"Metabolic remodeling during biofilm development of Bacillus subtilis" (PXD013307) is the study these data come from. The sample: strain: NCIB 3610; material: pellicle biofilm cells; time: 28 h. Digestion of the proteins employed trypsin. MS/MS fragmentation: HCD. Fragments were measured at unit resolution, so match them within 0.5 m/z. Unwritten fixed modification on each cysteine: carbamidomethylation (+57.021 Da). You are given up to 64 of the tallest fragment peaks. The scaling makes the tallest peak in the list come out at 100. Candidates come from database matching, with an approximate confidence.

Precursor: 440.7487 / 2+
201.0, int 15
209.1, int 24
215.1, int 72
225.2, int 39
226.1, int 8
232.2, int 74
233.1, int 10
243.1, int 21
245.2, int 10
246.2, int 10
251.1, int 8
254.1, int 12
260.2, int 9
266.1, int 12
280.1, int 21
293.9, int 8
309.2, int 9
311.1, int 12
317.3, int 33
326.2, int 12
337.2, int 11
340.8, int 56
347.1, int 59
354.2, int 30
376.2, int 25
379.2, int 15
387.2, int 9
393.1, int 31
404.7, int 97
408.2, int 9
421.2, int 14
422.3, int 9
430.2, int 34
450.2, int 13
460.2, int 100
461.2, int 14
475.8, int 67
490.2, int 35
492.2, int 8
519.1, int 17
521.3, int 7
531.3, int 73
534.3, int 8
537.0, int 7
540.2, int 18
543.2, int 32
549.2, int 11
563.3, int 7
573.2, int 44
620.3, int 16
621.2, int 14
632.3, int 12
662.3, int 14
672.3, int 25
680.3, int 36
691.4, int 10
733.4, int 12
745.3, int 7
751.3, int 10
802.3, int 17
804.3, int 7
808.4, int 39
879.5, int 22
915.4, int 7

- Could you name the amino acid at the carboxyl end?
  Arginine (R)

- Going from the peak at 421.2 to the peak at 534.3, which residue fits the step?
  Observed 113.1, residue mass 113.1, matched to leucine or isoleucine (L/I).

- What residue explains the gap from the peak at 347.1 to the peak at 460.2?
  Taking the difference yields 113.1, in agreement with leucine or isoleucine (L/I), residue mass 113.1.

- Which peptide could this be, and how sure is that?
  [Gln->pyro-Glu]-QPVIIDGR (99%)

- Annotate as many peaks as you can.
  b2	209.1
y2	232.2
a3	280.1
y3	347.1
b4	421.2
y4	460.2
y4 13C	461.2
b5	534.3
y5	573.2
b6-NH3	632.3
y6	672.3

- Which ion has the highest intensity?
  The peak at m/z 460.2 belongs to y4, i.e. the last 4 residues (IDGR), charge 1+.